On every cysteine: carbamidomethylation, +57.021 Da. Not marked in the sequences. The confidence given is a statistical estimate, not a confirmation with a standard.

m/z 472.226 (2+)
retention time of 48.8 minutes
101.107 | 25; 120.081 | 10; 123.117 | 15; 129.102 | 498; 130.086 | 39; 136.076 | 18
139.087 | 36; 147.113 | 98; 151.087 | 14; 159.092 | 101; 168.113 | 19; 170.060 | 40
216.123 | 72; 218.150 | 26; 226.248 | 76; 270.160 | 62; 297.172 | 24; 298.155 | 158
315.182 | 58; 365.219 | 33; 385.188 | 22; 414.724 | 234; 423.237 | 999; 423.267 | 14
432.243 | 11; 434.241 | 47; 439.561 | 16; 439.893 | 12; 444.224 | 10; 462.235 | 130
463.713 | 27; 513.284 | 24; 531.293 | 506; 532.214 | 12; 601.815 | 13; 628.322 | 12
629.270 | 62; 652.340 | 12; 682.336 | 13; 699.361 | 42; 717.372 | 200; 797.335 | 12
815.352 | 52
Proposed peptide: KWPS(ph)FAK
How sure: 0.99
Elemental formula: C43H63N10O12P
Calculated mass: 942.4365 Da
Matched intensity: 78%
Bond coverage: 6 of 6
Taxon: Arabidopsis thaliana
Peak annotations:
a1	101.107
immonium F	120.081
y1-H2O	129.102
y1-NH3	130.086
y1	147.113
immonium W	159.092
y2	218.150
b2-H2O	297.172
b2-NH3	298.155
b2	315.182
y3	365.219
prec-H3PO4^2	423.237
y4-H3PO4	434.241
prec-NH3^2	463.713
y5-H3PO4	531.293
y4	532.214
b5-H3PO4	628.322
y5	629.270
b6-H3PO4	699.361
y6-H3PO4	717.372
b6	797.335
y6	815.352

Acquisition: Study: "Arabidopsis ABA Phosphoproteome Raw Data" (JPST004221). The sample was taken from Arabidopsis thaliana. The protease here was trypsin. The instrument was Q Exactive, and the fragmentation method was HCD.